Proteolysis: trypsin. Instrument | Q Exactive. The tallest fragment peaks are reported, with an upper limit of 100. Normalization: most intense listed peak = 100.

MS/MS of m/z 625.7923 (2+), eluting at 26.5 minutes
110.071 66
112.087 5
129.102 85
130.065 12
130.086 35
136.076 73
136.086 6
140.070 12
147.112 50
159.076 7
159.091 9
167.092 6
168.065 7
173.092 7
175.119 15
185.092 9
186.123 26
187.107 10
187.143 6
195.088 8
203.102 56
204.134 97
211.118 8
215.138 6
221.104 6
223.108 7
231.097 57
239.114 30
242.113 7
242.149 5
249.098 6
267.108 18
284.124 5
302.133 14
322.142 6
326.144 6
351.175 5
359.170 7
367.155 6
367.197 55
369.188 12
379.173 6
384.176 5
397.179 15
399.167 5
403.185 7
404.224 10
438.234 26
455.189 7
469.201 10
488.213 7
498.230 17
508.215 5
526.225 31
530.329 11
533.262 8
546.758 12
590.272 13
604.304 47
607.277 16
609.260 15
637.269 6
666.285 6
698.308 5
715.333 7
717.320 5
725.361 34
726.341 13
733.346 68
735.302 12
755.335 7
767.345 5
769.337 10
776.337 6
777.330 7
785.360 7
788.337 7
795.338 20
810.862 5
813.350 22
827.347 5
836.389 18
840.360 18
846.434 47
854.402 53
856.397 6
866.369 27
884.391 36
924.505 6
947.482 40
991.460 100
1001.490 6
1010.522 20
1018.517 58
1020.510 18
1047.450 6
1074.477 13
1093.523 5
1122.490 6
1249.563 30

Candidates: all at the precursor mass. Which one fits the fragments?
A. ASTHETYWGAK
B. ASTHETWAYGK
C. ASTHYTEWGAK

Which one? B, ASTHETWAYGK.

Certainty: 99%
Fragment annotation:
m/z 110.071: Imm-H
m/z 129.102: y1-H2O
m/z 130.086: y1-NH3
m/z 136.076: Imm-Y
m/z 147.112: y1
m/z 159.076: b2
m/z 159.091: Imm-W
m/z 186.123: y2-H2O
m/z 187.107: y2-NH3
m/z 203.102: internal-ET-CO
m/z 204.134: y2
m/z 211.118: internal-TH-CO
m/z 221.104: internal-TH-H2O
m/z 231.097: internal-ET
m/z 239.114: internal-TH
m/z 242.113: b3-H2O
m/z 249.098: internal-HE-H2O
m/z 267.108: internal-HE
m/z 326.144: internal-STH
m/z 359.170: internal-TWA
m/z 367.197: y3
m/z 369.188: a4
m/z 379.173: b4-H2O
m/z 397.179: b4
m/z 438.234: y4
m/z 455.189: internal-STHE
m/z 469.201: internal-THET
m/z 488.213: internal-ETWA
m/z 498.230: a5
m/z 508.215: b5-H2O
m/z 526.225: b5
m/z 546.758: y9++
m/z 590.272: y10++
m/z 609.260: b6-H2O
m/z 725.361: y6
m/z 785.360: a7
m/z 795.338: b7-H2O
m/z 813.350: b7
m/z 836.389: y7-H2O
m/z 854.402: y7
m/z 856.397: a8
m/z 866.369: b8-H2O
m/z 884.391: b8
m/z 991.460: y8
m/z 1047.450: b9